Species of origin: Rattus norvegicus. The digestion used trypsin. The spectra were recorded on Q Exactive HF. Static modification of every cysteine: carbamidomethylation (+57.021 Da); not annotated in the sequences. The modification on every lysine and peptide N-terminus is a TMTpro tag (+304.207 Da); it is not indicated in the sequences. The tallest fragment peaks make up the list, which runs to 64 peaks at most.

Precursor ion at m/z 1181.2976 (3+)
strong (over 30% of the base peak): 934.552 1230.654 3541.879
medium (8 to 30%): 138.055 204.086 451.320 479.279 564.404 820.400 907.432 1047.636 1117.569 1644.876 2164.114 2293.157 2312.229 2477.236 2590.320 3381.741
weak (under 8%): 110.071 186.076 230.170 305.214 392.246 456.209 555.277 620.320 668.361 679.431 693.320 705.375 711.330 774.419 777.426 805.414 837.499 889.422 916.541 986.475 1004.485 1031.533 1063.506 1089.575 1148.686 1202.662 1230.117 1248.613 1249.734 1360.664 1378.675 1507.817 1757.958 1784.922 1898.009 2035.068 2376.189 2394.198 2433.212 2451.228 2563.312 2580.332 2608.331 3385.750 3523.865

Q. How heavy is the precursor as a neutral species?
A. Taking the proton mass 1.00728 off the m/z and then multiplying by 3 gives 3540.871 Da.

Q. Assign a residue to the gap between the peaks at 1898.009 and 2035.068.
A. The distance between the peaks is 137.059, which fits the residue mass of histidine (H), 137.059.

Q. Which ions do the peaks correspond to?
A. y1 451.320, y2 564.404, y3 679.431, y5 837.499, y6 934.552, y7 1047.636, y8 1148.686, y9 1249.734, y11 1507.817, y12 1644.876, y13 1757.958, y18 2312.229, b1 392.246, b2 479.279, b4 705.375, b5 820.400, b6 907.432, b7 1004.485, b8 1117.569, b9 1230.654, b14 1784.922, b15 1898.009, b16 2035.068, b17 2164.114, b18 2293.157, b19 2394.198, b21 2608.331, y6-18 916.541, b6-18 889.422, b7-18 986.475, b19-18 2376.189, b20-18 2477.236, b21-18 2590.320, a8 1089.575, a9 1202.662, a21 2580.332, precursor 3541.879, int(PETQ) 456.209, int(PETQV) 555.277, int(PETQVL) 668.361, H immonium 110.071, cleaved tag 305.214

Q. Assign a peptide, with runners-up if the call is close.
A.
- SSPEDSPIIPETQVLHEETTIPGTDLK: 0.99